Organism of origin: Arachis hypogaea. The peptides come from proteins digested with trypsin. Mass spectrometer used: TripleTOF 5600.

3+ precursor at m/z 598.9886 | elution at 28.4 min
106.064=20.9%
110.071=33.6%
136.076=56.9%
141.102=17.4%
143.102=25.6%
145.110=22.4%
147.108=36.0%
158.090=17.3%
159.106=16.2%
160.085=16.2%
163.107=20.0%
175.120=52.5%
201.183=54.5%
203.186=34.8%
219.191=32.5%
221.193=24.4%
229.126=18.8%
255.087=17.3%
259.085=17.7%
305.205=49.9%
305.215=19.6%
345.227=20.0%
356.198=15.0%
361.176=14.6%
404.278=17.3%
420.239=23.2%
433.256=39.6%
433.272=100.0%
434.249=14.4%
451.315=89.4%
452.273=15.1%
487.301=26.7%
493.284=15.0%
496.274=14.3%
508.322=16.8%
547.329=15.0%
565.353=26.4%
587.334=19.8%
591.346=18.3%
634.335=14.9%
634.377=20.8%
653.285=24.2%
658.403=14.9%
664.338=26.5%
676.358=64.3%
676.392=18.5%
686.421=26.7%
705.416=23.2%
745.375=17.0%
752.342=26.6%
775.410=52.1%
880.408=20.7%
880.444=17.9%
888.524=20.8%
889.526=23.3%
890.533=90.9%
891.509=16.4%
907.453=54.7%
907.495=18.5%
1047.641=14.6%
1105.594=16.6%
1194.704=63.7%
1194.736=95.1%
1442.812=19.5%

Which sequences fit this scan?
[iTRAQ8plex]-QNEVISDAFVAAAR
Probability correct: 0.99

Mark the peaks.
y(1)-NH3 158.090
y(1) 175.120
y(2)-NH3 229.126
tag ion 305.215
b(1) 433.272
y(5) 487.301
y(6) 634.377
b(3) 676.358
y(7) 705.416
b(4) 775.410
b(5) 888.524
b(5) M+1 889.526
y(9) 907.453

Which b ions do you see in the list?
b1, b3, b4 and b5.